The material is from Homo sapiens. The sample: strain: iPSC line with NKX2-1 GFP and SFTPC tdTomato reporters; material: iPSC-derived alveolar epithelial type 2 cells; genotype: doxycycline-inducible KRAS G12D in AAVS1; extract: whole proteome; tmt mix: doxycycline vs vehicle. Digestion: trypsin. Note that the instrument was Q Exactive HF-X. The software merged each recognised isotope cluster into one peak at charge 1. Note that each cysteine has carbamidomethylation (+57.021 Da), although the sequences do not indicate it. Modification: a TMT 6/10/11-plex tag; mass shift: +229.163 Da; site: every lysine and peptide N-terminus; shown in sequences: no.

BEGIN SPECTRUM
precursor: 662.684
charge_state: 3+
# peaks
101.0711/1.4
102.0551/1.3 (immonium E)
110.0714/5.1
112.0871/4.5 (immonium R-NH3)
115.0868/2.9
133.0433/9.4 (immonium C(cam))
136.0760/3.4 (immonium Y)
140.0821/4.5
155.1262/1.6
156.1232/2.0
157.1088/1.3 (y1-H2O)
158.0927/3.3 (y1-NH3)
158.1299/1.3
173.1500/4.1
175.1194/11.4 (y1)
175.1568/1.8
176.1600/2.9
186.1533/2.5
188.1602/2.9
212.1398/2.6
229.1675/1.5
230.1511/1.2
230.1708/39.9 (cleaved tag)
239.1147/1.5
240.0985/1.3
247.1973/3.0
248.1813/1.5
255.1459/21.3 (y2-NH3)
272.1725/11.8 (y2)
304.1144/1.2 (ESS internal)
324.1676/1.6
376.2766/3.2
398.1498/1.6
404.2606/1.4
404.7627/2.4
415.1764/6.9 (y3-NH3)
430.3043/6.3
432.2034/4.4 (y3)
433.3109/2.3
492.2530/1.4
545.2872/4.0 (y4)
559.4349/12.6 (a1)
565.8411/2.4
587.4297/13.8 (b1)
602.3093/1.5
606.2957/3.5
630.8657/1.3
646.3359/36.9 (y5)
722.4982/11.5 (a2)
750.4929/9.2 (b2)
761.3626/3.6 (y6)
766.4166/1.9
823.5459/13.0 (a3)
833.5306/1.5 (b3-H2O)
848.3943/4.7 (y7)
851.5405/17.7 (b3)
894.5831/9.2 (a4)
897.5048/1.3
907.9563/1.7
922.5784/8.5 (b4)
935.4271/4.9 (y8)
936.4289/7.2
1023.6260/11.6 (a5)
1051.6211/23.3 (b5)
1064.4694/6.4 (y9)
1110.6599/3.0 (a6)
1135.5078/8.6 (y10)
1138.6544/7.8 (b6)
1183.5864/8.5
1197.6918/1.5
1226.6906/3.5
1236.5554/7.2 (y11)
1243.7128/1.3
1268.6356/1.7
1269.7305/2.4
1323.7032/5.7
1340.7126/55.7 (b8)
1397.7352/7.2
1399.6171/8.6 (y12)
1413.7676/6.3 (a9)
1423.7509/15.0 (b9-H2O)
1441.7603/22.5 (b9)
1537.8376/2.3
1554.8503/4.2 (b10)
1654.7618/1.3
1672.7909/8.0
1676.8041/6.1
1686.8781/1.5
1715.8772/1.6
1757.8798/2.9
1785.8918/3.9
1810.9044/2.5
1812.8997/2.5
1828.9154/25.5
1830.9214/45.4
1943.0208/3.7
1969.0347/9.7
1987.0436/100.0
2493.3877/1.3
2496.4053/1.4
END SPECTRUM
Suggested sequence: KYTAESSDTLCPR
Confidence: 99%
Alternative assignments: none
Modified residues: only the fixed ones; Theoretical neutral mass: 1985.0294 Da; Bond coverage: 12 of 12; From protein: Isoleucine--tRNA ligase, mitochondrial (IARS2, Q9NSE4); Protein's organism: Homo sapiens; Precursor neutral mass: 1985.030 Da